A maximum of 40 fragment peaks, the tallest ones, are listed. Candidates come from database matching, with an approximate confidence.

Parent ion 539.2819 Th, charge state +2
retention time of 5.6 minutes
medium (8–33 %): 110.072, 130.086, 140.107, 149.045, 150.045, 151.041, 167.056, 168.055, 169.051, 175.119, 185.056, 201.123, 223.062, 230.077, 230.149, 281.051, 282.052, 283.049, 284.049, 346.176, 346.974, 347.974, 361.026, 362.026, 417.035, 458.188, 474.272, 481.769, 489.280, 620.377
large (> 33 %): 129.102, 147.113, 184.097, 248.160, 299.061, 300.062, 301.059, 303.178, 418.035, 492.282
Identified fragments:
147.11	y1 +K
248.16	y2 +T
492.28	y4 +PF
620.38	y5 +K
481.77	y7(2+) +NK(+100.02)
230.08	b2 +DN
458.19	b3 +K(+100.02)
129.10	y1-H2O
130.09	y1-NH3
230.15	y2-H2O
474.27	y4-H2O
346.18	int(PFT)
Assignment: DNK(+100.02)KPFTK (almost certain, 99%)
Mods: succinylation on K3 | Formula: C48H76N12O16 | Precursor mass error: -0.9 ppm | Share of listed intensity explained: 34% | Cleavages seen: 6 of 7 | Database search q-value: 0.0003 | Organism: Mus musculus

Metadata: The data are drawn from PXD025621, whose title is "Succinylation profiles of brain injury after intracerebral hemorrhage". organism=Mus musculus. Sample details: strain: C57BL/6; material: brain tissue; treatment: sham (saline injection); time: 3 days after surgery; extract: succinyllysine-enriched peptides. Digest: trypsin. Which instrument and fragmentation? Q Exactive HF and HCD.